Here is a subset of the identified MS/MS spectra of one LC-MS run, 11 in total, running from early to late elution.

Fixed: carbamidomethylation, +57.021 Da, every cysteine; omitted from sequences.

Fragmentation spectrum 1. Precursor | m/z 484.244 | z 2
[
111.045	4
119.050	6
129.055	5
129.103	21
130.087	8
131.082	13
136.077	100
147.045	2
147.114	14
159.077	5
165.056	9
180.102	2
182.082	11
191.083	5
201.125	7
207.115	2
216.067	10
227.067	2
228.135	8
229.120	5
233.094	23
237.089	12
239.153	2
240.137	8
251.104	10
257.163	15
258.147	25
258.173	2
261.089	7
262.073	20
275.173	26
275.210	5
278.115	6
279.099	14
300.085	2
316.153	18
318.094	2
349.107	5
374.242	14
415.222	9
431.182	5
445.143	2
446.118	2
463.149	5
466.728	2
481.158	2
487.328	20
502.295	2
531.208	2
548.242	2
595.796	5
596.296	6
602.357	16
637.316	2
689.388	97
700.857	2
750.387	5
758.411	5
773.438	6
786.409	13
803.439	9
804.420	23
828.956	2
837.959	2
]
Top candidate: YN[+0.9840]SDLVQK
Certainty: very high, 99%
Alternative assignments: none
Elemental formula: C42H66N10O16
Intensity explained: 73%
Precursor neutral mass: 966.473 Da
Order not fixed by the main ion series: none
Annotated peaks: 147.114 (y1+); 275.173 (y2+); 374.242 (y3+); 487.328 (y4+); 602.357 (y5+); 689.388 (y6+); 804.420 (y7+); 279.099 (b2+); 481.158 (b4+); 129.103 (y1-H2O+); 130.087 (y1-NH3+); 257.163 (y2-H2O+); 258.147 (y2-NH3+); 786.409 (y7-H2O+); 261.089 (b2-H2O+); 262.073 (b2-NH3+); 349.107 (b3-NH3+); 463.149 (b4-H2O+); 251.104 (a2+); 201.125 (internal DL-CO); 228.135 (internal VQ); 229.120 (internal DL); 300.085 (internal N[+0.9840]SD-H2O); 316.153 (internal SDL); 318.094 (internal N[+0.9840]SD); 415.222 (internal SDLV); 431.182 (internal N[+0.9840]SDL); 136.077 (imm. Y)

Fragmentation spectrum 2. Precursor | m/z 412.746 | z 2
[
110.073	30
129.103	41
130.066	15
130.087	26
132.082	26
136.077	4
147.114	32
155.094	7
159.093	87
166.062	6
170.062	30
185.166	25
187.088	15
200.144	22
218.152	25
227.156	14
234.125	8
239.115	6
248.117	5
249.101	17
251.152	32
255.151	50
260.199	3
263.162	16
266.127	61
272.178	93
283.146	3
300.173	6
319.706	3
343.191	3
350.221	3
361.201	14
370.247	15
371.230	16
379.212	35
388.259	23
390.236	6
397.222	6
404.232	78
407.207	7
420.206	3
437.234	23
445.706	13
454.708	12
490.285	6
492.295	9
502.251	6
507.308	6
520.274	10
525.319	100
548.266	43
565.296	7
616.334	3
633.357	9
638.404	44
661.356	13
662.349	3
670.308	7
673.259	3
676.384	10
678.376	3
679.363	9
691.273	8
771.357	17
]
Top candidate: WIHQLK
Certainty: very high, 98%
Alternative assignments: none
Elemental formula: C40H61N11O8
Intensity explained: 66%
Precursor neutral mass: 823.477 Da
Order not fixed by the main ion series: none
Annotated peaks: 147.114 (y1+); 260.199 (y2+); 388.259 (y3+); 525.319 (y4+); 263.162 (y4++); 638.404 (y5+); 319.706 (y5++); 300.173 (b2+); 437.234 (b3+); 565.296 (b4+); 283.146 (b4++); 678.376 (b5+); 129.103 (y1-H2O+); 130.087 (y1-NH3+); 370.247 (y3-H2O+); 371.230 (y3-NH3+); 507.308 (y4-H2O+); 548.266 (b4-NH3+); 661.356 (b5-NH3+); 272.178 (a2+); 404.232 (precursor-NH3++); 251.152 (internal IH); 266.127 (internal HQ); 379.212 (internal IHQ); 492.295 (internal IHQL); 110.073 (imm. H); 159.093 (imm. W)

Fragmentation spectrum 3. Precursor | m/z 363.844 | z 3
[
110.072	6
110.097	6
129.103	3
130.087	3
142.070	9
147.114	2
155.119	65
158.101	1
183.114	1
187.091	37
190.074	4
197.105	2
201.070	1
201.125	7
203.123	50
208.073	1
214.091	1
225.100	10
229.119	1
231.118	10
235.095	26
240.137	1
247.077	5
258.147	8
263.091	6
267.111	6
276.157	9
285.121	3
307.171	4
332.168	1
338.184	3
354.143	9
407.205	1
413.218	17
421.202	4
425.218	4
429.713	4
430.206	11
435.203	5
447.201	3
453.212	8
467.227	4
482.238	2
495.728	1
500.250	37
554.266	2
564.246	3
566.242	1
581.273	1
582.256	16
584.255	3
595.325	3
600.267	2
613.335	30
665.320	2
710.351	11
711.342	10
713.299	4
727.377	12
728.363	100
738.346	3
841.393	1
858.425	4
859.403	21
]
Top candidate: VMMN[+0.9840]LSHEK
Certainty: very high, 99%
Alternative assignments: none
Elemental formula: C45H76N12O15S2
Intensity explained: 68%
Precursor neutral mass: 1088.510 Da
Order not fixed by the main ion series: none
Annotated peaks: 147.114 (y1+); 276.157 (y2+); 413.218 (y3+); 500.250 (y4+); 613.335 (y5+); 307.171 (y5++); 728.363 (y6+); 859.403 (y7+); 430.206 (y7++); 495.728 (y8++); 231.118 (b2+); 129.103 (y1-H2O+); 130.087 (y1-NH3+); 258.147 (y2-H2O+); 482.238 (y4-H2O+); 595.325 (y5-H2O+); 710.351 (y6-H2O+); 711.342 (y6-NH3+); 841.393 (y7-H2O+); 421.202 (y7-H2O++); 203.123 (a2+); 183.114 (internal LS-H2O); 197.105 (internal SH-CO); 201.125 (internal LS); 225.100 (internal SH); 229.119 (internal N[+0.9840]L); 235.095 (internal MM-CO); 247.077 (internal MN[+0.9840]); 263.091 (internal MM); 267.111 (internal HE); 338.184 (internal LSH); 354.143 (internal SHE); 453.212 (internal N[+0.9840]LSH); 467.227 (internal LSHE); 110.072 (imm. H)

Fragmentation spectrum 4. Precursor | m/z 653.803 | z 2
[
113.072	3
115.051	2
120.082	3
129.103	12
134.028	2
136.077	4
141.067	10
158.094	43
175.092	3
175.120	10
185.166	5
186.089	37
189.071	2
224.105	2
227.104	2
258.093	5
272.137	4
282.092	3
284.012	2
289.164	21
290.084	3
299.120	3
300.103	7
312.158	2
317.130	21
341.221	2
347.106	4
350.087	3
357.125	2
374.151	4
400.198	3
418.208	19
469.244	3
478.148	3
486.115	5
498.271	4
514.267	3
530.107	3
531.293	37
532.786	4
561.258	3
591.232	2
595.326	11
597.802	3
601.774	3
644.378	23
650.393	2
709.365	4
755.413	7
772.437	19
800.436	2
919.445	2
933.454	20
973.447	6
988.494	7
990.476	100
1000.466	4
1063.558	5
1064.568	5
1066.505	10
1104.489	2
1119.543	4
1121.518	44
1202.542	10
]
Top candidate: NAMGCQ[+0.9840]ILENR
Certainty: very high, 99%
Alternative assignments: none
Elemental formula: C51H87N17O19S2
Intensity explained: 71%
Precursor neutral mass: 1305.591 Da
Order not fixed by the main ion series: N1-A2, C5-Q6
Annotated peaks: 175.120 (y1+); 289.164 (y2+); 418.208 (y3+); 531.293 (y4+); 644.378 (y5+); 933.454 (y7+); 990.476 (y8+); 1121.518 (y9+); 561.258 (y9++); 186.089 (b2+); 317.130 (b3+); 374.151 (b4+); 272.137 (y2-NH3+); 400.198 (y3-H2O+); 514.267 (y4-NH3+); 755.413 (y6-H2O+); 973.447 (y8-NH3+); 1104.489 (y9-NH3+); 299.120 (b3-H2O+); 300.103 (b3-NH3+); 357.125 (b4-NH3+); 158.094 (a2+); 189.071 (internal MG); 290.084 (internal CQ[+0.9840]); 347.106 (internal GCQ[+0.9840]); 478.148 (internal MGCQ[+0.9840])

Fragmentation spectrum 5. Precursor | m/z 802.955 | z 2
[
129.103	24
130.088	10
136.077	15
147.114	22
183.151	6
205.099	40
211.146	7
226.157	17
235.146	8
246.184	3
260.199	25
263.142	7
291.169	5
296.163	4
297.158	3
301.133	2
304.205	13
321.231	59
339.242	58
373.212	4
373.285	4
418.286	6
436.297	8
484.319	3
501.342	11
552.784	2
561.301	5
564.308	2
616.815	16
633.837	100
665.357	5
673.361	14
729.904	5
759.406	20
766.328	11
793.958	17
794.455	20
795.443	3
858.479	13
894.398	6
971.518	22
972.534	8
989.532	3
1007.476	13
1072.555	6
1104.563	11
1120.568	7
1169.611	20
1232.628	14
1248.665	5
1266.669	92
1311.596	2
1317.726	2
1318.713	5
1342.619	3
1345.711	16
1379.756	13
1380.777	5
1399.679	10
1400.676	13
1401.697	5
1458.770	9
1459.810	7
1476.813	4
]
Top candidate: KPLPPTPEEDQILK
Certainty: very high, 99%
Alternative assignments: none
Elemental formula: C73H121N17O23
Intensity explained: 72%
Precursor neutral mass: 1603.895 Da
Order not fixed by the main ion series: P7-E9
Annotated peaks: 147.114 (y1+); 260.199 (y2+); 373.285 (y3+); 501.342 (y4+); 971.518 (y8+); 1072.555 (y9+); 1169.611 (y10+); 1266.669 (y11+); 633.837 (y11++); 1379.756 (y12+); 1476.813 (y13+); 226.157 (b2+); 339.242 (b3+); 436.297 (b4+); 989.532 (b9+); 1104.563 (b10+); 552.784 (b10++); 1232.628 (b11+); 616.815 (b11++); 1345.711 (b12+); 673.361 (b12++); 729.904 (b13++); 129.103 (y1-H2O+); 130.088 (y1-NH3+); 484.319 (y4-NH3+); 1248.665 (y11-H2O+); 321.231 (b3-H2O+); 418.286 (b4-H2O+); 793.958 (precursor-H2O++); 794.455 (precursor-NH3++); 183.151 (internal PL-CO); 211.146 (internal PL); 296.163 (internal PPT)

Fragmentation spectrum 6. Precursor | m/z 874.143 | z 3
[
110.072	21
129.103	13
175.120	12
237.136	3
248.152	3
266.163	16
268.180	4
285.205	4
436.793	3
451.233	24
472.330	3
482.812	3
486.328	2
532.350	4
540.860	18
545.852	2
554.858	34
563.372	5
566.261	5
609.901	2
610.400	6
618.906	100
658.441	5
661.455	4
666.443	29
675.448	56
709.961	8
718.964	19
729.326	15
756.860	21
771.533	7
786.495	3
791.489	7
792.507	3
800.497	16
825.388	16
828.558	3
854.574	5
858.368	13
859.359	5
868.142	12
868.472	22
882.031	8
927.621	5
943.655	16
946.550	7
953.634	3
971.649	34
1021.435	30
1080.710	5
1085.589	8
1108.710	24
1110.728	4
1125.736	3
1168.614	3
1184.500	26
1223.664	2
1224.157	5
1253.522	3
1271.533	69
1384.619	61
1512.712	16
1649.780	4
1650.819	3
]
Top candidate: KRLFLLTVHKLSYYEYDFER
Certainty: very high, 99%
Alternative assignments: none
Elemental formula: C125H186N30O32
Intensity explained: 90%
Precursor neutral mass: 2619.407 Da
Order not fixed by the main ion series: K1-R2, L3-L5, F18-E19
Annotated peaks: 175.120 (y1+); 451.233 (y3+); 566.261 (y4+); 729.326 (y5+); 858.368 (y6+); 1021.435 (y7+); 1184.500 (y8+); 1271.533 (y9+); 1384.619 (y10+); 1512.712 (y11+); 756.860 (y11++); 1649.780 (y12+); 825.388 (y12++); 1168.614 (y18++); 285.205 (b2+); 658.441 (b5+); 771.533 (b6+); 436.793 (b7++); 971.649 (b8+); 486.328 (b8++); 1108.710 (b9+); 554.858 (b9++); 618.906 (b10++); 675.448 (b11++); 718.964 (b12++); 800.497 (b13++); 882.031 (b14++); 946.550 (b15++); 1085.589 (b17++); 1223.664 (b19++); 1253.522 (y9-H2O+); 268.180 (b2-NH3+); 854.574 (b7-H2O+); 953.634 (b8-H2O+); 545.852 (b9-H2O++); 609.901 (b10-H2O++); 666.443 (b11-H2O++); 709.961 (b12-H2O++); 791.489 (b13-H2O++); 943.655 (a8+); 1080.710 (a9+); 868.142 (precursor-H2O+++); 868.472 (precursor-NH3+++); 237.136 (internal VH); 266.163 (internal HK); 110.072 (imm. H); 1224.157 (b19++ 13C)

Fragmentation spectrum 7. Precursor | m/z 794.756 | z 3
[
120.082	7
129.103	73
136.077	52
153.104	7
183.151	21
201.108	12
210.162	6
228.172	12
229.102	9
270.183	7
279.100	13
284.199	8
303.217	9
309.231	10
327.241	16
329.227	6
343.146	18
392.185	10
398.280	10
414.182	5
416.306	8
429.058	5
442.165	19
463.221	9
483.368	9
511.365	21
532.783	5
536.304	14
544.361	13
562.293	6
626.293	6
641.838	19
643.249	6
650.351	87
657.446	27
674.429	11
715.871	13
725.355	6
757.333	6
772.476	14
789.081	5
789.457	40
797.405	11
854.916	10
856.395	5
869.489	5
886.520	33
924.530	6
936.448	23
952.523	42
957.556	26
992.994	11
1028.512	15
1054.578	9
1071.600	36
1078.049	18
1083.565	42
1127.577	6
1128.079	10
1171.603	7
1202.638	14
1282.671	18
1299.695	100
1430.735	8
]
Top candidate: KVVALYDYMPMNANDLQLRK
Certainty: very high, 99%
Alternative assignments: none
Elemental formula: C106H172N28O30S2
Intensity explained: 92%
Precursor neutral mass: 2381.246 Da
Order not fixed by the main ion series: R19-K20
Annotated peaks: 303.217 (y2+); 416.306 (y3+); 544.361 (y4+); 657.446 (y5+); 329.227 (y5++); 772.476 (y6+); 886.520 (y7+); 957.556 (y8+); 1071.600 (y9+); 536.304 (y9++); 1202.638 (y10+); 1299.695 (y11+); 650.351 (y11++); 1430.735 (y12+); 715.871 (y12++); 797.405 (y13++); 854.916 (y14++); 936.448 (y15++); 992.994 (y16++); 1028.512 (y17++); 1078.049 (y18++); 1127.577 (y19++); 228.172 (b2+); 327.241 (b3+); 398.280 (b4+); 511.365 (b5+); 674.429 (b6+); 789.457 (b7+); 952.523 (b8+); 1083.565 (b9+); 129.103 (y1-H2O+); 869.489 (y7-NH3+); 1054.578 (y9-NH3+); 1282.671 (y11-NH3+); 641.838 (y11-NH3++); 210.162 (b2-H2O+); 309.231 (b3-H2O+); 483.368 (a5+); 924.530 (a8+); 789.081 (precursor-NH3+++); 201.108 (internal MP-CO); 229.102 (internal MP); 270.183 (internal VVA); 279.100 (internal YD); 284.199 (internal VAL); 343.146 (internal PMN); 392.185 (internal LYD); 414.182 (internal PMNA); 442.165 (internal YDY); 463.221 (internal ALYD); 136.077 (imm. Y); 1128.079 (y19++ 13C)

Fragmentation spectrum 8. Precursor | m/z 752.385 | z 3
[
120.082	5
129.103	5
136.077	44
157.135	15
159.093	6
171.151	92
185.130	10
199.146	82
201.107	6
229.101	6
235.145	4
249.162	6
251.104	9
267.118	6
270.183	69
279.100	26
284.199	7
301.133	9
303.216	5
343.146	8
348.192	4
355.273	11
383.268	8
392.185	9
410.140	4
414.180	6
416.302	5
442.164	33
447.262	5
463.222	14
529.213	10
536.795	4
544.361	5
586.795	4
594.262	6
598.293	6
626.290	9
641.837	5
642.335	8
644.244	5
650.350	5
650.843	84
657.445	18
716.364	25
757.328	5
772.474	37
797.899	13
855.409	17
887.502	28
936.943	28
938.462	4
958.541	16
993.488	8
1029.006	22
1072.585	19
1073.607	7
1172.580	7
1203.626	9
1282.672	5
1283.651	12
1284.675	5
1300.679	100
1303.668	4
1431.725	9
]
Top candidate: VVALYDYMPMNAN[+0.9840]DLQLRK
Certainty: very high, 99%
Alternative assignments: none
Elemental formula: C100H159N25O30S2
Intensity explained: 90%
Precursor neutral mass: 2254.133 Da
Order not fixed by the main ion series: R18-K19
Annotated peaks: 303.216 (y2+); 416.302 (y3+); 544.361 (y4+); 657.445 (y5+); 772.474 (y6+); 887.502 (y7+); 958.541 (y8+); 1072.585 (y9+); 536.795 (y9++); 1203.626 (y10+); 1300.679 (y11+); 650.843 (y11++); 1431.725 (y12+); 716.364 (y12++); 797.899 (y13++); 855.409 (y14++); 936.943 (y15++); 993.488 (y16++); 1029.006 (y17++); 199.146 (b2+); 270.183 (b3+); 383.268 (b4+); 129.103 (y1-H2O+); 1282.672 (y11-H2O+); 1283.651 (y11-NH3+); 641.837 (y11-H2O++); 642.335 (y11-NH3++); 171.151 (a2+); 355.273 (a4+); 157.135 (internal AL-CO); 185.130 (internal AL); 201.107 (internal MP-CO); 229.101 (internal MP); 251.104 (internal YD-CO); 279.100 (internal YD); 284.199 (internal VAL); 343.146 (internal PMN); 348.192 (internal ALY); 392.185 (internal LYD); 410.140 (internal DYM); 442.164 (internal YDY); 447.262 (internal VALY); 463.222 (internal ALYD); 529.213 (internal PMNAN[+0.9840]); 644.244 (internal PMNAN[+0.9840]D); 136.077 (imm. Y)

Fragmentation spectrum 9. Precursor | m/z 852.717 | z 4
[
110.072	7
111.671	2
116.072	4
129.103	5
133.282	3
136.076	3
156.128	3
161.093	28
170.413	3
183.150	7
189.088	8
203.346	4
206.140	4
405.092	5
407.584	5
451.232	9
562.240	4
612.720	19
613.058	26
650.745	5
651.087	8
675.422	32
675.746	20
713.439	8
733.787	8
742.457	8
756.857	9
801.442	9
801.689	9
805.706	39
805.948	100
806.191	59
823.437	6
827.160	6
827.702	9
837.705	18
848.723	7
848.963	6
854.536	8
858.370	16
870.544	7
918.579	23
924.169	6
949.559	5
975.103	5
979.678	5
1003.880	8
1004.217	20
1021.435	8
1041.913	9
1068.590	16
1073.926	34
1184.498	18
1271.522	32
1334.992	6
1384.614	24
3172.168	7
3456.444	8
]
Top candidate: TSPLNFKKRLFLLTVHKLSYYEYDFER
Certainty: high, 90%
Alternative assignments: none
Elemental formula: C162H243N39O42
Intensity explained: 33%
Precursor neutral mass: 3406.839 Da
Order not fixed by the main ion series: T1-S2, P3-L4, N5-H16, E22-D24, F25-R27
Annotated peaks: 451.232 (y3+); 858.370 (y6+); 1021.435 (y7+); 1184.498 (y8+); 1271.522 (y9+); 1384.614 (y10+); 756.857 (y11++); 1003.880 (y23+++); 1073.926 (y25+++); 189.088 (b2+); 675.422 (b17+++); 161.093 (a2+); 110.072 (imm. H); 136.076 (imm. Y); 1004.217 (y23+++ 13C)

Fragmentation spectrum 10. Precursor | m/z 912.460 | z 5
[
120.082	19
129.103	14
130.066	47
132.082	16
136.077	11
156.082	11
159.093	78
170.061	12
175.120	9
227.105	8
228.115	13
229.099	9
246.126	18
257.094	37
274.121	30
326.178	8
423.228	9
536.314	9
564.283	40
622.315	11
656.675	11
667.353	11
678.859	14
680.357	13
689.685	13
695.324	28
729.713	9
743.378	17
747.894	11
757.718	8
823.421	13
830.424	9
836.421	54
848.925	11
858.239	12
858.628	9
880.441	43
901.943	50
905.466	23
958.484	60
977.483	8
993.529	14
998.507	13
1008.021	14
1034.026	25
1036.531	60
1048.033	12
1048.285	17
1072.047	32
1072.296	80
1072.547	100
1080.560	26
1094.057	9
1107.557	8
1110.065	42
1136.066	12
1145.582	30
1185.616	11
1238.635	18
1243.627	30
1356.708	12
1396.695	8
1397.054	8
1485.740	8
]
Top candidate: WSPPEVLMYSKFSSKSDIWAFGVLMWEIYSLGKMPYER
Certainty: very high, 99%
Alternative assignments: none
Elemental formula: C216H313N47O56S3
Intensity explained: 56%
Precursor neutral mass: 4557.264 Da
Order not fixed by the main ion series: W1-S2, P4-I18, P35-E37
Annotated peaks: 175.120 (y1+); 564.283 (y4+); 695.324 (y5+); 823.421 (y6+); 880.441 (y7+); 993.529 (y8+); 1080.560 (y9+); 1243.627 (y10+); 622.315 (y10++); 1356.708 (y11+); 678.859 (y11++); 1485.740 (y12+); 743.378 (y12++); 836.421 (y13++); 901.943 (y14++); 958.484 (y15++); 1008.021 (y16++); 1036.531 (y17++); 1110.065 (y18++); 1145.582 (y19++); 1238.635 (y20++); 1396.695 (y35+++); 274.121 (b2+); 246.126 (a2+); 227.105 (internal PE); 423.228 (internal PPEV); 536.314 (internal PPEVL); 667.353 (internal PPEVLM); 120.082 (imm. F); 136.077 (imm. Y); 159.093 (imm. W)

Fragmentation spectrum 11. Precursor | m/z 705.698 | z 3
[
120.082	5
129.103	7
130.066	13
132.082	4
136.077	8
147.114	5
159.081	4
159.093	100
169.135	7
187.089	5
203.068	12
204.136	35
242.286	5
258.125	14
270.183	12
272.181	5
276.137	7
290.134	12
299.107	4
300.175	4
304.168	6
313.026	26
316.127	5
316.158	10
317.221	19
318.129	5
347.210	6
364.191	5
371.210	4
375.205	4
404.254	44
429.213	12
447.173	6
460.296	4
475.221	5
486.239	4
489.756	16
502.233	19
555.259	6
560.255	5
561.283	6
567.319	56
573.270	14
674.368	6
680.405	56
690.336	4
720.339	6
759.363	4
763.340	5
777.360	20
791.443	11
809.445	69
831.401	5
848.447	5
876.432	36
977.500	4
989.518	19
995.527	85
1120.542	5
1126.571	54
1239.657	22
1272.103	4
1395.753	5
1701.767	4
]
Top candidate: SDIWAFGVLMWEIYSLGK
Certainty: very high, 99%
Alternative assignments: none
Elemental formula: C102H147N21O26S
Intensity explained: 86%
Precursor neutral mass: 2114.072 Da
Order not fixed by the main ion series: S1-D2
Annotated peaks: 147.114 (y1+); 204.136 (y2+); 317.221 (y3+); 404.254 (y4+); 567.319 (y5+); 680.405 (y6+); 809.445 (y7+); 995.527 (y8+); 1126.571 (y9+); 1239.657 (y10+); 1395.753 (y12+); 203.068 (b2+); 316.158 (b3+); 502.233 (b4+); 573.270 (b5+); 720.339 (b6+); 777.360 (b7+); 876.432 (b8+); 989.518 (b9+); 129.103 (y1-H2O+); 791.443 (y7-H2O+); 489.756 (y8-NH3++); 555.259 (b5-H2O+); 258.125 (internal WA); 270.183 (internal GVL); 272.181 (internal IW-CO); 276.137 (internal AFG); 290.134 (internal MW-CO); 300.175 (internal IW); 304.168 (internal FGV); 318.129 (internal MW); 364.191 (internal IYS); 371.210 (internal IWA); 375.205 (internal AFGV); 429.213 (internal WEI); 447.173 (internal MWE); 486.239 (internal DIWA); 560.255 (internal LMWE); 120.082 (imm. F); 136.077 (imm. Y); 159.093 (imm. W)

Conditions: Sample species: Homo sapiens. The proteins had been digested by trypsin. Fragment ions were generated by HCD.